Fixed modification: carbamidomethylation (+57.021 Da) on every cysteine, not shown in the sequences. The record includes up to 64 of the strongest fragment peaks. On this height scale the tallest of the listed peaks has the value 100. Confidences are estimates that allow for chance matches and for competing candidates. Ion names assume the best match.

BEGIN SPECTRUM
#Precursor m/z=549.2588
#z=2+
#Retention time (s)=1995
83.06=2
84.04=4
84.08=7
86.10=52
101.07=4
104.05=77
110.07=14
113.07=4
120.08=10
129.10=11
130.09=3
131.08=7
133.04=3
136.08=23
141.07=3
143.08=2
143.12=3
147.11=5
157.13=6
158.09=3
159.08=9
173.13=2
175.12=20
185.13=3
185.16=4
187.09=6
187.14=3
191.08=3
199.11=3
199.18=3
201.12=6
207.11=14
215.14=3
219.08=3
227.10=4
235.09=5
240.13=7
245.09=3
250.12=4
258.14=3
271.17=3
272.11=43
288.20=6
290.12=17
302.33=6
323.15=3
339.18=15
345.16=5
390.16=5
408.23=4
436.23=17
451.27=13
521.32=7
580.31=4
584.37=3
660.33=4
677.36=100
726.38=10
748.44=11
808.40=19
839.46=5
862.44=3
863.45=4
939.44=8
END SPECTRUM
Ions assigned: y(1) 175.12; y(2) 288.20; y(3) 451.27; y(4) 580.31; y(5) 677.36; y(5)²⁺ 339.18; y(6) 808.40; y(7) 939.44; b(2) 159.08; b(3) 290.12; y(1)-NH3 158.09; y(2)-NH3 271.17; y(5)-NH3 660.33; b(2)-H2O 141.07; b(3)-H2O 272.11; a(2) 131.08; internal-SM-CO 191.08; internal-PE-CO 199.11; internal-SM 219.08; internal-PE 227.10; internal-PEY 390.16; immonium E-H2O 84.04; immonium L/I 86.10; immonium M 104.05; immonium Y 136.08
First choice: ASMMPEYLR (almost certain, 99%)
Formula: C47H76N12O14S2
Share of listed intensity explained: 67%
Backbone bonds with an ion: 7 of 8
Protein's organism: Giardia duodenalis
Measured neutral mass: 1096.503 Da
Order not shown by the fragments: A1-S2

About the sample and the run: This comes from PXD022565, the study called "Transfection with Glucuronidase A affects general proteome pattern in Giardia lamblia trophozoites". Sample from Giardia duodenalis assemblage B. Sample conditions: strain: WBC6; material: trophozoites; genotype: wild type (untransfected); medium: modified TYI-S-33. The proteins underwent trypsin digestion. Recorded with HCD fragmentation (instrument: Q Exactive HF).